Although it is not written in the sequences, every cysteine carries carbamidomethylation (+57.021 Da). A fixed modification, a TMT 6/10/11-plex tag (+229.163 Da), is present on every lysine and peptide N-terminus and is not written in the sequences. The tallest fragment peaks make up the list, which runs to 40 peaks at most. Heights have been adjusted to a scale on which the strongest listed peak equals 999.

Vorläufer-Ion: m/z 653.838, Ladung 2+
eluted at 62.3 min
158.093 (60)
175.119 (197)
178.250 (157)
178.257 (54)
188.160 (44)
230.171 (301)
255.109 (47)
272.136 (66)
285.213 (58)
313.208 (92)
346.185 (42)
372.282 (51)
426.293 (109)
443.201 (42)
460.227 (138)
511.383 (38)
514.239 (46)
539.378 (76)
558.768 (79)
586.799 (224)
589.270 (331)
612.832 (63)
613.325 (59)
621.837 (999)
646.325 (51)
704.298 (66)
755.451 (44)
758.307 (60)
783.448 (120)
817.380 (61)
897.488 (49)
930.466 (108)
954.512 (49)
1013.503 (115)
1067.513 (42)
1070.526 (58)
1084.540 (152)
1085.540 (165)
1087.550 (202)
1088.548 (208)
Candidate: M[+15.9949]LLDENGNR 99%
Mods: oxidation on M1; Formula: C50[13C]4H92N15[15N]O19S; Monoisotopic mass: 1305.6550 Da; Share of listed intensity explained: 57%; Protein match: Type I phosphodiesterase/nucleotide pyrophosphatase (Dhaf_0625, B8FV45); Location: 508-516; Organism: Desulfitobacterium hafniense; Order not shown by the fragments: G7-N8
Ions assigned: 175.119 [y1], 346.185 [y3], 460.227 [y4], 589.270 [y5], 704.298 [y6], 817.380 [y7], 930.466 [y8], 158.093 [y1-NH3], 272.136 [y2-NH3], 443.201 [y4-NH3], 426.293 [b2-CH4SO], 539.378 [b3-CH4SO], 783.448 [b5-CH4SO], 897.488 [b6-CH4SO], 954.512 [b7-CH4SO], 621.837 [precursor-CH4SO^2+], 230.171 [whole tag]

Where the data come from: Organism(s): Desulfitobacterium hafniense DCB-2. Recorded for this sample: strain: DCB-2; material: cells; extract: OFF-Gel peptide fraction; fraction: 01. The sample was digested using trypsin. Instrument = Orbitrap Fusion Lumos; fragmentation = HCD.